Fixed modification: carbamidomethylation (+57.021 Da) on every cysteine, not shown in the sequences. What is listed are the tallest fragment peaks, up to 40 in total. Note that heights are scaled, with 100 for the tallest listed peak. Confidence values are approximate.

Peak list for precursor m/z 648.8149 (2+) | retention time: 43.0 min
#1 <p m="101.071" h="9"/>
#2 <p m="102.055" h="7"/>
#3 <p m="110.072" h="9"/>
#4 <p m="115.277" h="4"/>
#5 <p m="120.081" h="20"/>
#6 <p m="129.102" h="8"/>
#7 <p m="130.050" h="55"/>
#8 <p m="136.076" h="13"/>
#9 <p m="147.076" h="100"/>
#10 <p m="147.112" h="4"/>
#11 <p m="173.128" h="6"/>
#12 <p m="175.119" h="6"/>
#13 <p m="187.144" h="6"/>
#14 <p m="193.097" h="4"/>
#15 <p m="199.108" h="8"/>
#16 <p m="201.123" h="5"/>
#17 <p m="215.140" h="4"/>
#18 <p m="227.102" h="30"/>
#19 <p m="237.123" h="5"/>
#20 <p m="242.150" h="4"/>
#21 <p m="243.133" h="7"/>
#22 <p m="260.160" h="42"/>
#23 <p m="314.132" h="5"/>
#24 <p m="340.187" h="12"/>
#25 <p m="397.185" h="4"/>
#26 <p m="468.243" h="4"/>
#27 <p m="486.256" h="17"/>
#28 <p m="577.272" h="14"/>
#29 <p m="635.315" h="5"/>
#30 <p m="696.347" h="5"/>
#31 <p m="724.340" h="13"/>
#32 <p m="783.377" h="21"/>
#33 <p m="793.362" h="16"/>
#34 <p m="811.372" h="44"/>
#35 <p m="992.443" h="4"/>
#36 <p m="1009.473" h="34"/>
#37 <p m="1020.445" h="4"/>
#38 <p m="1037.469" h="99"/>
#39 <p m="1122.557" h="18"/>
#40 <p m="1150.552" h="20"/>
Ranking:
  RFGSEFSPELQ, 99%
Mods: none; Chemical formula: C58H85N15O19; Mass error: +0.5 ppm; Share of listed intensity explained: 88%; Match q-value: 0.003; Source protein: Hemoglobin fetal subunit beta (P02081); Order not fixed by the main ion series: R1-E5, P8-E9
Identified fragments:
mz,ion
101.071,immonium Q
102.055,immonium E
120.081,immonium F
130.050,y1-NH3
147.076,y1
199.108,int. PE-CO
227.102,int. PE
242.150,y2-H2O
243.133,y2-NH3
260.160,y2
314.132,int. SPE
340.187,int. PEL
397.185,b7-H2O 2+
468.243,y4-H2O
486.256,y4
577.272,b5
696.347,a6
724.340,b6
783.377,a7
793.362,b7-H2O
811.372,b7
1009.473,a9
1020.445,b9-NH3
1037.469,b9
1122.557,a10
1150.552,b10

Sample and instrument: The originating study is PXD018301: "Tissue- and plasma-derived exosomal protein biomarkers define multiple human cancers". Species listed for the study: Homo sapiens and Mus musculus. Recorded for this sample: strain: 4T1 (breast cancer cell line); material: exosomes from cell culture supernatant; extract: sequential ultracentrifugation, tryptic digest. The protease here was trypsin. Fragmentation method: HCD.